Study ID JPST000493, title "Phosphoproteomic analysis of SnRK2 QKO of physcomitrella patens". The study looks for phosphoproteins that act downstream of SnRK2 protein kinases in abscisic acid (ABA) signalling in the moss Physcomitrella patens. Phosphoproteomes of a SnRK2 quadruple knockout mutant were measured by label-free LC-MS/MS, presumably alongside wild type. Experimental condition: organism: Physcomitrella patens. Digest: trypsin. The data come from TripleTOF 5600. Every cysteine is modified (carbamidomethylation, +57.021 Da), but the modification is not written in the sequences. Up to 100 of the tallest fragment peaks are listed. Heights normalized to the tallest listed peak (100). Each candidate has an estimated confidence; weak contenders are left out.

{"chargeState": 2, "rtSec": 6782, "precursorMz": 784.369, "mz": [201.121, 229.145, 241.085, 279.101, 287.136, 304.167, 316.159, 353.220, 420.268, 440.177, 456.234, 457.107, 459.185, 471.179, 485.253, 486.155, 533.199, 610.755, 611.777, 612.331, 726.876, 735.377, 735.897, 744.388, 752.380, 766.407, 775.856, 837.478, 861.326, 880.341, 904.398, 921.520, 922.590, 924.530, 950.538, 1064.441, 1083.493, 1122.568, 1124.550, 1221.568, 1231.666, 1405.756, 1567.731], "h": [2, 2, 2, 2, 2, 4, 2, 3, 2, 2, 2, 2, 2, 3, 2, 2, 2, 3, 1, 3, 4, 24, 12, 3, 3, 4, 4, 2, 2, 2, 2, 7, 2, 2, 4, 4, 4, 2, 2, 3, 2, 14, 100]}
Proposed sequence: SGPSRPLAAIM[+15.9949]S[+79.9663]ER
Chance of being right: 90%
Modifications: oxidation on M11 and phosphorylation on S12; Formula: C61H107N20O24PS; Calculated monoisotopic mass: 1566.7225 Da; Matched intensity: 62%; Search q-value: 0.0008; Order taken from the database: S1-R5, P6-A8, A9-I10, M11-S12, E13-R14
Interpreted peaks: y2-NH3 at 287.136 | y2 at 304.167 | internal PLAA at 353.220 | b5 at 485.253 | y10-NH3²⁺ at 611.777 | parent-H3PO4²⁺ at 735.377 | b8 at 766.407 | parent-NH3²⁺ at 775.856 | b10 at 950.538 | y9 at 1083.493 | y10-H2O at 1221.568 | parent at 1567.731